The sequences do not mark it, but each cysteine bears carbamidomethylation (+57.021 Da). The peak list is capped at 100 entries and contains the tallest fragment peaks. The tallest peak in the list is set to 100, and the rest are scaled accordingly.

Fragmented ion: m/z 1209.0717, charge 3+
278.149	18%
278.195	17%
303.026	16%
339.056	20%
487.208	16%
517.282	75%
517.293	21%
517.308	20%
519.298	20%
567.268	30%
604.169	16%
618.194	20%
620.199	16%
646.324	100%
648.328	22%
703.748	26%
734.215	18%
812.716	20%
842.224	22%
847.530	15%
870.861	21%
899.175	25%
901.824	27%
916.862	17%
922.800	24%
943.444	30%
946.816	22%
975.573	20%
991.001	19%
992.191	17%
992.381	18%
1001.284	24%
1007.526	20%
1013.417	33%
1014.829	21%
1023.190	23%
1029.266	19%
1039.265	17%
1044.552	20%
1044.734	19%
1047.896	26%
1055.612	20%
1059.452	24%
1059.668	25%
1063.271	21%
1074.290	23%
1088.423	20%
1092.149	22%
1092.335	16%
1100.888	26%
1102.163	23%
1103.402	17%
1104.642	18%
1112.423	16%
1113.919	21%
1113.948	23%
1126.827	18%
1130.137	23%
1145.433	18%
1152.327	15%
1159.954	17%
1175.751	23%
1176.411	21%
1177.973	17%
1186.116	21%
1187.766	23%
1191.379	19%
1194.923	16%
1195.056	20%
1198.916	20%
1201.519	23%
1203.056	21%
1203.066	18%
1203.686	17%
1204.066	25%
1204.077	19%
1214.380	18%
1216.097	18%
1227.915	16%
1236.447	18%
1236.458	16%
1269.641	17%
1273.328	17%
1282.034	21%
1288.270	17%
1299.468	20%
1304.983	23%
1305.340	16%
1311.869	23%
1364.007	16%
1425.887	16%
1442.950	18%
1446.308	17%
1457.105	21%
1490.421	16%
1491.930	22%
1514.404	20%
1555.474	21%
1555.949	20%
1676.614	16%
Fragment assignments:
m/z 278.149: y2
m/z 517.282: y5
m/z 618.194: b5
m/z 646.324: y6
m/z 1029.266: b8
m/z 1047.896: y18(2+)
m/z 1103.402: y19-H2O(2+)
m/z 1112.423: y19(2+)
m/z 1176.411: p-H3PO4(3+)
m/z 1203.066: p-H2O(3+)
m/z 1273.328: b10
Interpretation: EEEDDDS[Phospho]EEDEEDDEDEDEDEDEIEPAAMK 70%
Observed mass: 3624.193 Da

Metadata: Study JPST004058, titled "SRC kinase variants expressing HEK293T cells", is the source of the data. Sample from Homo sapiens. Recorded for this sample: strain: HEK293T; material: cell lysate; extract: TiO2 phosphopeptide enrichment. Proteins were proteolysed with trypsin.